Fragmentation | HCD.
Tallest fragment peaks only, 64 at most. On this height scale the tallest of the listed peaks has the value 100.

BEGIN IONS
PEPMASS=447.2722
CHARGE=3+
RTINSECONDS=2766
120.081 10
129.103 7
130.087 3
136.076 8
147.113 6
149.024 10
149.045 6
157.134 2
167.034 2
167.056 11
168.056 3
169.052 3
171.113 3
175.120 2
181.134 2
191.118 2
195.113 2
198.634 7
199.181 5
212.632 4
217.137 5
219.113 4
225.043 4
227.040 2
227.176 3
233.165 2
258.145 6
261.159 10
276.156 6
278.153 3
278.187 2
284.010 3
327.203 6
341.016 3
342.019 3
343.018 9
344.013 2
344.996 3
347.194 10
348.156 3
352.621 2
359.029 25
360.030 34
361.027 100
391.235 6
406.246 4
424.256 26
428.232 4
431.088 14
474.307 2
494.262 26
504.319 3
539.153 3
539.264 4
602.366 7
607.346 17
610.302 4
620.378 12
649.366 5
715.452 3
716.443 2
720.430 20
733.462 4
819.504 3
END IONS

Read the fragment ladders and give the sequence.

Precursor (3+) at m/z 447.2722: neutral mass 1338.795 Da.

y-ion ladder, read starting at the C-terminus, from H2O plus a proton (19.018):
y1 147.113: +128.095 = K
y2 276.156: +129.043 = E
y3 347.194: +71.038 = A
y4 494.262: +147.068 = F
y5 607.346: +113.084 = L/I
y6 720.430: +113.084 = L/I
y7 819.504: +99.074 = V
Final y -> MH+: 520.30 = an unread stretch

b series | from N-terminus | start H+ (1.007):
b? 327.203: +326.196 = an unread stretch
b? 424.256: +97.053 = P
b? 620.378: +196.122 = a mass that would fit P + V
b? 733.462: +113.084 = L/I

b 424.256 plus y 819.504 differs from the neutral mass plus two protons by 97.05 = P

So far the sequence reads [326.196 Da]PPVLLFAEK, with masses in place of the unread parts. L stands for leucine or isoleucine, which have the same mass.

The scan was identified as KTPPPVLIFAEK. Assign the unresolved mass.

Gap 326.196 -> KTP (326.195)
Peptide mass: 1338.791 Da (calculated).

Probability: 0.99
Fragment matches: b4 at 424.256 | y4 at 494.262 | y6 at 720.430 | y5 at 607.346 | b6 at 620.378 | y3 at 347.194 | F immonium at 120.081 | b5^2 at 261.159 | y1-H2O at 129.103 | b6-H2O at 602.366 | y1 at 147.113 | y2-H2O at 258.145 | y2 at 276.156 | internal PPPV at 391.235 | b3 at 327.203 | b4-H2O at 406.246 | b7 at 733.462 | b4^2 at 212.632 | y1-NH3 at 130.087 | y7 at 819.504 | internal PPPVL at 504.319 | internal FAE at 348.156 | b7-H2O at 715.452